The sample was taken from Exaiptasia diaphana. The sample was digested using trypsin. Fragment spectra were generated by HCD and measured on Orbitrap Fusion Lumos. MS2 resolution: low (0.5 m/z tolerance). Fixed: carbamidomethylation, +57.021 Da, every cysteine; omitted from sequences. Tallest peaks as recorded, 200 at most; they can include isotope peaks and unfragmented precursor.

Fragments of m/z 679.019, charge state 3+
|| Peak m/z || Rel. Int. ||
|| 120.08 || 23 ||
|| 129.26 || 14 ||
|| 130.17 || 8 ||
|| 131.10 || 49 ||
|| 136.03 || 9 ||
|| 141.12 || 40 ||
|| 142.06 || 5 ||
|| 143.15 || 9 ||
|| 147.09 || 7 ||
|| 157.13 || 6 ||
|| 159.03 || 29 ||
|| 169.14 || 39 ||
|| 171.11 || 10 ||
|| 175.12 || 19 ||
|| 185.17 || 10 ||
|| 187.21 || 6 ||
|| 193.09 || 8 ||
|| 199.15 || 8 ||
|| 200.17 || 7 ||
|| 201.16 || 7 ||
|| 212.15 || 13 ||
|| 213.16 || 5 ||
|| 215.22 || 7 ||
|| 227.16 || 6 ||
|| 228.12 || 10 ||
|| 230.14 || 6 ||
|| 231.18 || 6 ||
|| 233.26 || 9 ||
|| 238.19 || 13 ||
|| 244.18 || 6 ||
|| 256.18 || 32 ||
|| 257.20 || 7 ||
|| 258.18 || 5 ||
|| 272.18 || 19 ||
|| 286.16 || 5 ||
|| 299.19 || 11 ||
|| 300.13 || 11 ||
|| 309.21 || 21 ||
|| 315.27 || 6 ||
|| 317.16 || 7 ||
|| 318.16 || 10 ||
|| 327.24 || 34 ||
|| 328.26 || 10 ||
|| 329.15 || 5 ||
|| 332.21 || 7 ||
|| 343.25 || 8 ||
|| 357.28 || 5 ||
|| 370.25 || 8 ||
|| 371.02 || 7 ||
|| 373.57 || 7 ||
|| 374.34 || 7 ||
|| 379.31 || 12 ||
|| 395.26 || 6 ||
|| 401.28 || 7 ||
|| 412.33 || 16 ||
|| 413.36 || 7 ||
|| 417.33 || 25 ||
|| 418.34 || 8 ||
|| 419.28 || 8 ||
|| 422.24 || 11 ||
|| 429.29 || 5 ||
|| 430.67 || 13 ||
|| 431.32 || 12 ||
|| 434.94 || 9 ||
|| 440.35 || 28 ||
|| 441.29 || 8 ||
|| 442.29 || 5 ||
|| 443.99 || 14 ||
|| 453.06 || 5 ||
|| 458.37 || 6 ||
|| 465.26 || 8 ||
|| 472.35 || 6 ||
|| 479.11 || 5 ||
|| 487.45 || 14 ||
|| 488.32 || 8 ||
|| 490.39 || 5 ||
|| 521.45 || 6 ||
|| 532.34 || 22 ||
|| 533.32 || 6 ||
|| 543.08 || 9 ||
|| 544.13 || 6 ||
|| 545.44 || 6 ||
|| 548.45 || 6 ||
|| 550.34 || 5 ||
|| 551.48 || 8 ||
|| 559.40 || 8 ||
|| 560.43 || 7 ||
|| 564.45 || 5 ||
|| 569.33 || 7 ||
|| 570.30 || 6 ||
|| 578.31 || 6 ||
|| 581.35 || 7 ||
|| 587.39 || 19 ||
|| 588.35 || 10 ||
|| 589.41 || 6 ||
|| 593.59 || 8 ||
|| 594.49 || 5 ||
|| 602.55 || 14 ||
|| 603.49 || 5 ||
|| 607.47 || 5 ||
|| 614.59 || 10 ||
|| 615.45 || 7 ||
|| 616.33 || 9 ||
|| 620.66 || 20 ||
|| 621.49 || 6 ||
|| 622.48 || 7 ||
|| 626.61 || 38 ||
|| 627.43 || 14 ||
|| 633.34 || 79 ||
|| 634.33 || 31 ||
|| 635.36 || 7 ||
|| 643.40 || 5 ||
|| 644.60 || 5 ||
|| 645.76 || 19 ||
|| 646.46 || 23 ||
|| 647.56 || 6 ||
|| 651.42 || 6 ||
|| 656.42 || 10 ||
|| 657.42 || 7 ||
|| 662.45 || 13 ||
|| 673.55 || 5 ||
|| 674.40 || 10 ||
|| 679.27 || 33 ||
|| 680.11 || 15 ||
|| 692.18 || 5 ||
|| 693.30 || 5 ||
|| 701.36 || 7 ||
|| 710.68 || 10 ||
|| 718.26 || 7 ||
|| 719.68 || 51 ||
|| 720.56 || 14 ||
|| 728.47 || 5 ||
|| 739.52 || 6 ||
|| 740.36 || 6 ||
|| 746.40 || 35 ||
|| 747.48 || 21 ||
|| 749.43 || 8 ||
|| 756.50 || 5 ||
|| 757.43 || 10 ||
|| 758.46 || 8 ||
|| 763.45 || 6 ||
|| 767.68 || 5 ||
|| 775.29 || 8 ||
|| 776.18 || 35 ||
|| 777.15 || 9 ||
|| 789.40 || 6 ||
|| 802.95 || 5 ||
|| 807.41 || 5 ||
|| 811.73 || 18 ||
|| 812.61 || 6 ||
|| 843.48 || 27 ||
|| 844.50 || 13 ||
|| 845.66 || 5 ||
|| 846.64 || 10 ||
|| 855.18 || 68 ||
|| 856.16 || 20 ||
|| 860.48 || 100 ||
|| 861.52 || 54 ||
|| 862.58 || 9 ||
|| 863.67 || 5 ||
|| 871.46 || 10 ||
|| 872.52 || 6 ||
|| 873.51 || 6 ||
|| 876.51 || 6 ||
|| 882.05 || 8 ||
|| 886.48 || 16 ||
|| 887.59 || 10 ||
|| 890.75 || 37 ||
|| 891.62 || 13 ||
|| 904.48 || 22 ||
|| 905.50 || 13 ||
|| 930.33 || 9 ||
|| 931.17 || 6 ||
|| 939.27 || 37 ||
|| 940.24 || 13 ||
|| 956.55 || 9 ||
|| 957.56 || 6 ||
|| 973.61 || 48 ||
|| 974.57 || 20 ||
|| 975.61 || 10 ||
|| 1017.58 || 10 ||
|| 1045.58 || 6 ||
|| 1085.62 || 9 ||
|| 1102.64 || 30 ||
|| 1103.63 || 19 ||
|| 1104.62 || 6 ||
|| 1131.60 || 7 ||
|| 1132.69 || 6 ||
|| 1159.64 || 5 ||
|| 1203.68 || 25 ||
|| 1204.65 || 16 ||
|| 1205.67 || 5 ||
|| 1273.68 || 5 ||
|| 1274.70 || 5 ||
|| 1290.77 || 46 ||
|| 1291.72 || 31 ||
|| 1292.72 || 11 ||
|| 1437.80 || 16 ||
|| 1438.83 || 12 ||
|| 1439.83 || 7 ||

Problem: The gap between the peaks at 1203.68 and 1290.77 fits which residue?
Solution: The match is serine (S): gap 87.09, residue mass 87.03.

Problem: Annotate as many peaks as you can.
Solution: 175.12 [y1+], 417.33 [y3+], 532.34 [y4+], 633.34 [y5+], 746.40 [y6+], 860.48 [y7+], 973.61 [y8+], 487.45 [y8++], 1102.64 [y9+], 1203.68 [y10+], 602.55 [y10++], 1290.77 [y11+], 1437.80 [y12+], 719.68 [y12++], 776.18 [y13++], 811.73 [y14++], 855.18 [y15++], 890.75 [y16++], 939.27 [y17++], 626.61 [y17+++], 159.03 [b2+], 256.18 [b3+], 327.24 [b4+], 157.13 [y1-H2O+], 616.33 [y5-NH3+], 843.48 [y7-NH3+], 956.55 [y8-NH3+], 1085.62 [y9-NH3+], 141.12 [b2-H2O+], 238.19 [b3-H2O+], 309.21 [b4-H2O+], 131.10 [a2+], 228.12 [a3+], 299.19 [a4+], 645.76 [y11++ or b13++], 120.08 [imm. F], 418.34 [y3+ 13C], 533.32 [y4+ 13C], 634.33 [y5+ 13C], 747.48 [y6+ 13C], 844.50 [y7-NH3+ 13C], 861.52 [y7+ 13C], 957.56 [y8-NH3+ 13C], 1103.63 [y9+ 13C], 1204.65 [y10+ 13C], 1291.72 [y11+ 13C], 1438.83 [y12+ 13C]

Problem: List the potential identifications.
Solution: SAPASALFSTEINITDNKR
Estimated confidence: 99%
Not ruled out: none close